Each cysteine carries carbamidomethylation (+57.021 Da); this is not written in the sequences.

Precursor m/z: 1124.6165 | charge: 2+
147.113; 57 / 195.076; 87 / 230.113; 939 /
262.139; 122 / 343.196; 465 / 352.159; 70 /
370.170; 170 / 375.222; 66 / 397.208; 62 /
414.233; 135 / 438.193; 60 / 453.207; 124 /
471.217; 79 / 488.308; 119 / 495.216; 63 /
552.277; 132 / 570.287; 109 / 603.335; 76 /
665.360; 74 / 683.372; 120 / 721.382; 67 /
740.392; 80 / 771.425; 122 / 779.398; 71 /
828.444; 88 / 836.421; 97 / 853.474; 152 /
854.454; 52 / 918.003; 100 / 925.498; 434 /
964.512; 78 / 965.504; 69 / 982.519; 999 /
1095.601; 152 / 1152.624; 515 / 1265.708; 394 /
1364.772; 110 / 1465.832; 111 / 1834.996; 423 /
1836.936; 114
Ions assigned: y1 at 147.113; y2 at 262.139; y3 at 375.222; y4 at 488.308; y5 at 603.335; y7 at 771.425; y8 at 828.444; y9 at 925.498; y10 at 982.519; y11 at 1095.601; y12 at 1152.624; y13 at 1265.708; y14 at 1364.772; y15 at 1465.832; y19 at 1834.996; y19^2 at 918.003; b2 at 230.113; b3 at 343.196; b4 at 414.233; y10-H2O at 964.512; b4-NH3 at 397.208; b10-H2O at 965.504; internal PGSQ at 370.170; internal PGSQT at 471.217; internal PGSQTV at 570.287
Call: TQIAPGSQTVLGIGPGPADLIDK
Posterior probability: 0.99
Alternatives: none found
Molecular formula: C99H166N26O33
Calculated monoisotopic mass: 2247.2111 Da
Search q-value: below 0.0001
Protein's organism: Homo sapiens
Precursor neutral mass: 2247.218 Da
Order taken from the database: T1-Q2, P5-Q8, P17-A18

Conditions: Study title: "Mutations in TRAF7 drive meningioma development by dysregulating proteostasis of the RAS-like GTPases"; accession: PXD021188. Origin (species): Homo sapiens. Peptides were produced with trypsin as the protease. Instrument = Q Exactive HF.